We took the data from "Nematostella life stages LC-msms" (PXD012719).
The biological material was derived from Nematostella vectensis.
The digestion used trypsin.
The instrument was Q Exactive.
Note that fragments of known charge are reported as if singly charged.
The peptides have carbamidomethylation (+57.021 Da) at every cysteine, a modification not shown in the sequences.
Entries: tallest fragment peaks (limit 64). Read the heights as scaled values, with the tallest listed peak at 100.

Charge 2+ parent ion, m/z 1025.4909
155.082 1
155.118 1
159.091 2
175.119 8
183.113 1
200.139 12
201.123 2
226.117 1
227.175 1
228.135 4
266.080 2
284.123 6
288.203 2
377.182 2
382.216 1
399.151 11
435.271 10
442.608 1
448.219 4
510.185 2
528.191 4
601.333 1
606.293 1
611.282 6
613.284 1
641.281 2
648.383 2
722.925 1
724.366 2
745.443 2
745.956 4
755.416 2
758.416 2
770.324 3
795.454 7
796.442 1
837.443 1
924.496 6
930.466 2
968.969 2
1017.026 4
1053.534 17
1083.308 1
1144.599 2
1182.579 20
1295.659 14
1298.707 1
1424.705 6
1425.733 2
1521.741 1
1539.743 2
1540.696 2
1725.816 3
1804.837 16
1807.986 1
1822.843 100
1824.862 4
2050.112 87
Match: NLPGEDELEEEFNVFLR
Conf.: confident
PTMs: none; Molecular formula: C91H136N22O32; Mass error: -0.9 ppm; Backbone bonds with an ion: 13 of 16; Protein match: Dynein heavy chain, cytoplasmic (NEMVEDRAFT_v1g241316, A7RXA1); Location: 3894-3910; Observed mass: 2048.967 Da; Stretches of unproven order: N1-L2, G4-E5, N13-V14
What each peak is: 155.082: internal PG, 175.119: y1, 200.139: a2, 228.135: b2, 284.123: internal PGE, 288.203: y2, 399.151: internal PGED, 435.271: y3, 528.191: internal PGEDE, 641.281: internal PGEDEL, 648.383: y5, 795.454: y6, 924.496: y7, 1053.534: y8, 1182.579: y9, 1295.659: y10, 1424.705: y11, 1539.743: y12, 1725.816: y14, 1804.837: y15-H2O, 1822.843: y15